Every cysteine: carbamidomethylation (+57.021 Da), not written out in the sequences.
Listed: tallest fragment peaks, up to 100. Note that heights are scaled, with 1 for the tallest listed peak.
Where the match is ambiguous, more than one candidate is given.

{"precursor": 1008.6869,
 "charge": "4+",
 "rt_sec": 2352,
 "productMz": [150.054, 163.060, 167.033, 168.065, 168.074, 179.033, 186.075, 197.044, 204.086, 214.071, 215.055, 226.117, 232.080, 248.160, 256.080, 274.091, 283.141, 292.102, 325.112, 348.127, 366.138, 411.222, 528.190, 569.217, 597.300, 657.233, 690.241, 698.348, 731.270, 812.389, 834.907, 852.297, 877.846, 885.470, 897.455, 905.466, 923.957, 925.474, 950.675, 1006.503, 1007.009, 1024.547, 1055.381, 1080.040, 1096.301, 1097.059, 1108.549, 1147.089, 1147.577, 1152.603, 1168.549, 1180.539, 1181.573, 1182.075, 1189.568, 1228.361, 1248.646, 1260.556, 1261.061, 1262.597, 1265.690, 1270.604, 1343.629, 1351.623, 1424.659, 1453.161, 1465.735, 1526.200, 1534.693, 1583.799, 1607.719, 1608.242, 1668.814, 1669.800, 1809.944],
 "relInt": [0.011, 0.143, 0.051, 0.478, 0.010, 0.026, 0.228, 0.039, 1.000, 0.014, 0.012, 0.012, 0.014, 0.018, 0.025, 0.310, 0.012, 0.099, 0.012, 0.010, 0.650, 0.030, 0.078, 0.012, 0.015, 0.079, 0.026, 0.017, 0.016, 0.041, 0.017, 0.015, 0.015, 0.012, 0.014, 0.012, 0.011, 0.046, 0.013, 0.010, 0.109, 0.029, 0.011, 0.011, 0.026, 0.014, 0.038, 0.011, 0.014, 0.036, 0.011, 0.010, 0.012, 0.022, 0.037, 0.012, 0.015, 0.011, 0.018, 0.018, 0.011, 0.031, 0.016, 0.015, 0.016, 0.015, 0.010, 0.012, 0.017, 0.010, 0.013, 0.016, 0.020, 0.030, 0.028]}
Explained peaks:
* 168.065 = ox HexNAc-2H2O
* 186.075 = ox HexNAc-H2O
* 204.086 = ox HexNAc
* 248.160 = y2
* 274.091 = ox NeuAc-H2O
* 292.102 = ox NeuAc
* 366.138 = ox HexHexNAc
* 411.222 = y3
* 528.190 = ox Hex2HexNAc
* 597.300 = y4
* 657.233 = ox HexHexNAcNeuAc
* 698.348 = y5
* 812.389 = y6
* 885.470 = b8
* 905.466 = Y0^2
* 925.474 = y7
* 1007.009 = Y1^2
* 1024.547 = y8
* 1080.040 = Y1+Fuc^2
* 1108.549 = Y2^2
* 1152.603 = y9
* 1181.573 = Y2+Fuc^2
* 1182.075 = Y2+Fuc^2+i
* 1189.568 = Y3^2
* 1248.646 = y10-NH3
* 1265.690 = y10
* 1270.604 = Y4^2
* 1351.623 = Y5^2
* 1809.944 = Y0
Possible sequences:
  LN[Glycan:HexNAc4Hex6Fuc1NeuAc1]DTTLQVLNTWYTK (confidence 90%)
PTMs: an N-glycan of composition HexNAc4Hex6Fuc1NeuAc1 on N2
Formula: C167H267N25O88
Precursor mass error: -0.0 ppm
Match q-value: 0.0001
Observed mass: 4030.718 Da

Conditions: The proteins underwent trypsin digestion. Fragmentation was done with HCD.